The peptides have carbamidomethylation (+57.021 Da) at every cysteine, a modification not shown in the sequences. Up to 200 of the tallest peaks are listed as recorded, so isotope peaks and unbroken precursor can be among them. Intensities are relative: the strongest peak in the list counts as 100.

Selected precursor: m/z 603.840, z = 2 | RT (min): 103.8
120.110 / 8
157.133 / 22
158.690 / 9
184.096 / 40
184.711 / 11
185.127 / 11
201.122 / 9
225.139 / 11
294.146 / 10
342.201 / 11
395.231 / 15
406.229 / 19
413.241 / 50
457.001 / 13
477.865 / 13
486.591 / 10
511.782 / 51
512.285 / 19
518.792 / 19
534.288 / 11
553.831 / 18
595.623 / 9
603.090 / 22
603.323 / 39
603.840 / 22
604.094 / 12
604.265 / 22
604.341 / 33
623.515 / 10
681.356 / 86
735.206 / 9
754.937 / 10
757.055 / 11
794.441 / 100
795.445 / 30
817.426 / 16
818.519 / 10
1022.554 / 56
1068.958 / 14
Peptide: ALK(succ)LFQSATK (99%)
Formula: C55H91N13O17 | Calculated mass: 1205.6656 Da | Share of listed intensity explained: 57% | Cleavages seen: 5 of 9 | Protein match: Iron-sulfur cluster biogenesis chaperone, mitochondrial (SSQ1, Q05931) | Residues: 641-650 | Observed mass: 1205.665 Da
Annotation: 794.441 (y7); 681.356 (y6); 1022.554 (y8); 511.782 (y8^2); 413.241 (b3); 795.445 (y7 isotope); 603.840 (precursor^2); 157.133 (a2); 512.285 (y8^2 isotope); 406.229 (y4); 395.231 (b3-18); 342.201 (internal LK(succ)); 534.288 (y5); 185.127 (b2)

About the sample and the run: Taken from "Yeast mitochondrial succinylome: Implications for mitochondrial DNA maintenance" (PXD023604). Organism(s): Saccharomyces cerevisiae. The study maps lysine succinylation of proteins in purified mitochondria of Saccharomyces cerevisiae. Mitoplasts from wild type and an LSC1 deletion strain (succinyl-CoA ligase subunit) were analysed in biological triplicates, with anti-succinyllysine enrichment and a protein background aliquot. Conditions of this sample: material: mitochondria (mitoplasts); genotype: wild type; extract: anti-succinyllysine enrichment. The protein sample was treated with trypsin for digestion. Spectra were recorded on LTQ Orbitrap Elite using HCD fragmentation.